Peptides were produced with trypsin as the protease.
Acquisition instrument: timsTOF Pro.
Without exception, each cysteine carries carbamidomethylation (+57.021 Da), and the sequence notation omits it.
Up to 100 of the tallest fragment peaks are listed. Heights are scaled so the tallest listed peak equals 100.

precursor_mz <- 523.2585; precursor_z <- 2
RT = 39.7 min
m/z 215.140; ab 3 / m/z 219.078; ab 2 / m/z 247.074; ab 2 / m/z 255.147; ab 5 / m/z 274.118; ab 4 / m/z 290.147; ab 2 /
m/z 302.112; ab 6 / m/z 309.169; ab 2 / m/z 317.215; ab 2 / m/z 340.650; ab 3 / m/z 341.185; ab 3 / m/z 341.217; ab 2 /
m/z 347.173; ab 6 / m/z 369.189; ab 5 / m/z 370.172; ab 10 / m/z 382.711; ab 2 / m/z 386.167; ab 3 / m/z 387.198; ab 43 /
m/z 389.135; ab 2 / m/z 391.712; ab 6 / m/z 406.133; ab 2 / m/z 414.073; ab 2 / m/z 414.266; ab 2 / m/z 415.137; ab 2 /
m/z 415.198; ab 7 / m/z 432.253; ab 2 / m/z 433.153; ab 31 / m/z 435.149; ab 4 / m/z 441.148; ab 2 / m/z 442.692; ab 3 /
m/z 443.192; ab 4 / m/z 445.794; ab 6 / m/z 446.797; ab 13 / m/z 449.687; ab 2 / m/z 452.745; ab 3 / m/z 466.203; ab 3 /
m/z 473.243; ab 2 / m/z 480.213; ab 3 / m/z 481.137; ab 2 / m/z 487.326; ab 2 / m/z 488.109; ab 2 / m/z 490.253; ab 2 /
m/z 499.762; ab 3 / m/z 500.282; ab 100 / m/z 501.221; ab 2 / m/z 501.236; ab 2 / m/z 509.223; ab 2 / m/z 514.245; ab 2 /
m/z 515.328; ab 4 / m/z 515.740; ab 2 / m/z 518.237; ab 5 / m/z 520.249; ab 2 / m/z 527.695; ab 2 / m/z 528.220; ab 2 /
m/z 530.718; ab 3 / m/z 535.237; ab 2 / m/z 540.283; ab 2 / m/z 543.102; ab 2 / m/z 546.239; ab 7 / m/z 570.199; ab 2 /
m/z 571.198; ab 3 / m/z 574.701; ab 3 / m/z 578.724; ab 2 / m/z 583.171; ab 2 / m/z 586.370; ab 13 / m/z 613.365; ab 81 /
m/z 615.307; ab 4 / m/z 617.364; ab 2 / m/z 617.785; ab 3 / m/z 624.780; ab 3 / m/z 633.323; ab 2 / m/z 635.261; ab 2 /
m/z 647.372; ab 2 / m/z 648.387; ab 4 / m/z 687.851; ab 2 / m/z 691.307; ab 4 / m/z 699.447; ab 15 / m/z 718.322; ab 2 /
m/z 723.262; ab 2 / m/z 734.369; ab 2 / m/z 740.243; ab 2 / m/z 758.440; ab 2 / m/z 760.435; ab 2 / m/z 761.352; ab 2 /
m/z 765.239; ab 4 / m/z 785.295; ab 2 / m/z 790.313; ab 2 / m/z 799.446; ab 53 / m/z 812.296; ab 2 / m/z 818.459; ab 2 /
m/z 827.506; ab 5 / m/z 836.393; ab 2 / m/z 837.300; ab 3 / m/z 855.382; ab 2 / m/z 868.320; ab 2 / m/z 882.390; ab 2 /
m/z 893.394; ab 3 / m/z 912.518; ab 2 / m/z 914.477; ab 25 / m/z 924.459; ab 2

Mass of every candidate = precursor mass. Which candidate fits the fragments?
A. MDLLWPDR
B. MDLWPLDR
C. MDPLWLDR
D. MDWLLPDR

Best fit: D
Tally of matched b and y ions: 6 for A, 6 for B, 4 for C and 9 for D.

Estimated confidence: near certain, 99%
Peaks accounted for: 219.078 = a2, 247.074 = b2, 274.118 = internal DW-28, 290.147 = y2, 302.112 = internal DW, 369.189 = y3-18, 370.172 = y3-17, 387.198 = y3, 391.712 = y6-17(2+), 415.198 = internal DWL, 433.153 = b3, 500.282 = y4, 546.239 = b4, 613.365 = y5, 799.446 = y6, 914.477 = y7